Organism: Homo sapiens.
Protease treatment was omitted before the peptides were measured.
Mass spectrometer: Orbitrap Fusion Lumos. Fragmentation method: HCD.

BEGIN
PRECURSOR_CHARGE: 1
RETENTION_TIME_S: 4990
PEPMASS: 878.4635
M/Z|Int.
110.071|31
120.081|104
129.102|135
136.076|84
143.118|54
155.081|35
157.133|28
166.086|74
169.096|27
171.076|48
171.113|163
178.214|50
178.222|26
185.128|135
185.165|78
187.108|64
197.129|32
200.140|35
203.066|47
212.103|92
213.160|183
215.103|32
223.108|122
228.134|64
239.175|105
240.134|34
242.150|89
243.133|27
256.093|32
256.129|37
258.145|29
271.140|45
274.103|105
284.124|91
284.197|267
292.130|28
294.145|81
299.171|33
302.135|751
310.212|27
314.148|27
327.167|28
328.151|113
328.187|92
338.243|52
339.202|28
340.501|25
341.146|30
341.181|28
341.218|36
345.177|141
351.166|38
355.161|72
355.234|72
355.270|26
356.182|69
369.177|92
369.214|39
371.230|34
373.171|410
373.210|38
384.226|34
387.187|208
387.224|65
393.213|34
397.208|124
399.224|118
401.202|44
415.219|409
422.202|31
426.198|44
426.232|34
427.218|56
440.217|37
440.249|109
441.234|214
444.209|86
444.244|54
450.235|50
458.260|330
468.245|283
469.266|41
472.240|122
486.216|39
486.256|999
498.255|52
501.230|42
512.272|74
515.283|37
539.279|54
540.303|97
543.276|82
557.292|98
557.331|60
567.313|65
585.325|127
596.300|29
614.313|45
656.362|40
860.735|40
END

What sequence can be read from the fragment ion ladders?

The precursor's neutral mass is 877.456 Da, given m/z 878.4635 and charge 1+.

Stepping through the y ions from the C-terminus, beginning from water plus a proton (19.018):
y1 166.086: +147.068 = F
y2 223.108: +57.022 = G
y3 294.145: +71.037 = A
y4 393.213: +99.068 = V
From the last y ion up to MH+: 485.25 = residues not identified by this step

b ladder, starting at 1.007 for a proton, read from the N-terminus:
b2 203.066: +202.059 = tentatively A + M, or C + V, or D + S, order unknown
b3 302.135: +99.069 = V
b4 415.219: +113.084 = L/I
b5 486.256: +71.037 = A
b6 585.325: +99.069 = V
b7 656.362: +71.037 = A
End of the b ladder to MH+ - H2O: 204.09 = tentatively F + G, order unknown

These steps get as far as [202.059 Da]VLAVAGF, leaving the gaps open. I and L are not distinguished.

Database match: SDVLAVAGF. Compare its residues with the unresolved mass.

202.059 = SD (calculated 202.059)
Total: 877.455 Da calculated, 877.456 Da from the precursor.

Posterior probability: 0.99
Peaks accounted for: 486.26 = b5; 302.14 = b3; 415.22 = b4; 458.26 = a5; 468.25 = b5-H2O; 284.20 = int. VLA; 585.33 = b6; 397.21 = b4-H2O; 223.11 = y2; 399.22 = int. DVLA; 120.08 = imm F; 328.19 = int. DVL; 242.15 = int. AVA; 294.15 = y3; 166.09 = y1; 355.23 = int. LAVA; 387.22 = a4; 567.31 = b6-H2O; 228.13 = int. VAG; 557.33 = a6; 203.07 = b2; 656.36 = b7; 393.21 = y4; 299.17 = int. AVAG